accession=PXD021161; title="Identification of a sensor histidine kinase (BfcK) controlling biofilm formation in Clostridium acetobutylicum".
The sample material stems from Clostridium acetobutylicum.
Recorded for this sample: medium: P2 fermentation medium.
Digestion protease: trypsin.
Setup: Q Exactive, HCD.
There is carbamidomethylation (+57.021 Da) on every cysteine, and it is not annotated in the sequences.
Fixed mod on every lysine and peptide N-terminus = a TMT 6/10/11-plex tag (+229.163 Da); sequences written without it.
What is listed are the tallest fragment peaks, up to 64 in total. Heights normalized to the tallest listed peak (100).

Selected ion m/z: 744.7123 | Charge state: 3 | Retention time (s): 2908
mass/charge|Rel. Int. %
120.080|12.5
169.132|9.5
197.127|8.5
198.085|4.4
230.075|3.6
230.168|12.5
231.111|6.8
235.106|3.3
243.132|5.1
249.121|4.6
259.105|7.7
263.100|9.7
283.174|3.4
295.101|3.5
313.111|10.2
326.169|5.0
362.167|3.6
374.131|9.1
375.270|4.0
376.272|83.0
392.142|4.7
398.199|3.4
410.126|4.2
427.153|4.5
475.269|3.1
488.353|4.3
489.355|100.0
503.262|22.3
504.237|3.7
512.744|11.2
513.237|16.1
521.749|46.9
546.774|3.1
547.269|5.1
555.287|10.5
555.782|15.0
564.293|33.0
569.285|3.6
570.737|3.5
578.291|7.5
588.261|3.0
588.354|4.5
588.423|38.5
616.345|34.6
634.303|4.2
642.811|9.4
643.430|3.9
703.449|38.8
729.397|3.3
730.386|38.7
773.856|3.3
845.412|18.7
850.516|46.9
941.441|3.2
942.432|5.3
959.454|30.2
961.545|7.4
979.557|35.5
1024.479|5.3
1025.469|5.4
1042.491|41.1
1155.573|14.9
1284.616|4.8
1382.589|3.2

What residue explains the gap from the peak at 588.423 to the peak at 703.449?
Subtraction gives 115.026, which matches the residue mass of aspartate (D) (115.027).

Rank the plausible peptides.
GSEINDNT(ph)IEFDVLK
Probability: 0.99

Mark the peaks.
| m/z | ion |
|---|---|
| 120.080 | imm(F) |
| 230.075 | internal-ND |
| 230.168 | whole tag |
| 235.106 | internal-FD-28 |
| 243.132 | internal-EI |
| 263.100 | internal-FD |
| 295.101 | internal-T(ph)I |
| 362.167 | internal-FDV |
| 374.131 | internal-EFD-18 |
| 376.272 | y1 |
| 392.142 | internal-EFD |
| 475.269 | a3 |
| 489.355 | y2 |
| 503.262 | b3 |
| 588.354 | a4 |
| 588.423 | y3 |
| 616.345 | b4 |
| 703.449 | y4 |
| 730.386 | b5 |
| 845.412 | b6 |
| 850.516 | y5 |
| 941.441 | b7-18 |
| 942.432 | b7-17 |
| 959.454 | b7 |
| 961.545 | y6-18 |
| 979.557 | y6 |
| 1042.491 | b8-98 |
| 1155.573 | b9-98 |
| 1284.616 | b10-98 |
| 1382.589 | b10 |

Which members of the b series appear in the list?
b3, b4, b5, b6, b7 and b10.

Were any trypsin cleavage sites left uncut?
The peptide contains none.

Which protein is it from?
UPF0297 protein CA_C1679 (CA_C1679, Q97IG2), residues 2 to 16.